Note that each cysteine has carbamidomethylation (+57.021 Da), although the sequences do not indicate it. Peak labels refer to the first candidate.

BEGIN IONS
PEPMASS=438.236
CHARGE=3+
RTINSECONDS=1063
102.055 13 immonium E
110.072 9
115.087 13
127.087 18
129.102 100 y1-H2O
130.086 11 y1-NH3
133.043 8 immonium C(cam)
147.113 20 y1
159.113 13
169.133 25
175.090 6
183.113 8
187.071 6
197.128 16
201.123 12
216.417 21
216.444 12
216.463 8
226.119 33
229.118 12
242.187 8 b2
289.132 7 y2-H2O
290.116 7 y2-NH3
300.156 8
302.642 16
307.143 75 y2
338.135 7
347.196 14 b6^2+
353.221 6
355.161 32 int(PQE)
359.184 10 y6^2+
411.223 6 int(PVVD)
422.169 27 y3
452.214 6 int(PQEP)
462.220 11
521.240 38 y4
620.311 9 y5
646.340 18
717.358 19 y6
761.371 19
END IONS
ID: LKPQEPVVDCK [firm]
Mods: only the fixed ones | Explained intensity: 58%
Another precursor seems to contribute: IDAIDAEK, charge 2, m/z 437.73; its peaks: 229.118 -> b2 | 300.156 -> b3 | 462.220 -> y4 | 646.340 -> y6 | 761.371 -> y7

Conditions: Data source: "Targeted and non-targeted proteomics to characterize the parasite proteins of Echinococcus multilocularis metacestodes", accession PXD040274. The origin of the sample is Echinococcus multilocularis. Experimental condition: material: metacestode vesicle tissue; method: nanoLC C18, Q Exactive, data-dependent label-free. Digestion: trypsin. These are HCD spectra.